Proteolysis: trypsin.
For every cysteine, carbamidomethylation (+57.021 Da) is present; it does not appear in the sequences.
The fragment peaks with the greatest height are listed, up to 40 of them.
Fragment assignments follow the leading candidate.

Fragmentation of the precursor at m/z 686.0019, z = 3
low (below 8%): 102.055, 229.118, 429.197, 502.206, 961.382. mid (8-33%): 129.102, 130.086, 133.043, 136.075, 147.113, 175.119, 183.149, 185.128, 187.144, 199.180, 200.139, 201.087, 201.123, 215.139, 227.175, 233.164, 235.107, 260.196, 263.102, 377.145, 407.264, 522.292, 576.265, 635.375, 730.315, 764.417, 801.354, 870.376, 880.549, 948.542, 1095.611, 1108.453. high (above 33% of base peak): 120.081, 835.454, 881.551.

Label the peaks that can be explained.
ion	m/z
y1	147.113
y2	260.196
y3	407.264
y4	522.292
y5	635.375
y6	764.417
y7	835.454
y8	948.542
y9	1095.611
b5	502.206
b7	730.315
b8	801.354
b9	961.382
b10	1108.453
y1-NH3	130.086
a2	129.102
a3	200.139
internal-IA	185.128
internal-EA	201.087
internal-VE-CO	201.123
internal-VE	229.118
internal-DF-CO	235.107
internal-DF	263.102
internal-AELD	429.197
imm(E)	102.055
imm(F)	120.081
imm(C(cam))	133.043

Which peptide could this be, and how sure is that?
VGANCVEACFIAELDFLK (prob. 0.99)

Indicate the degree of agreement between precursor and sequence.
The theoretical value, m/z 686.0008, yields a relative error of +1.6 ppm.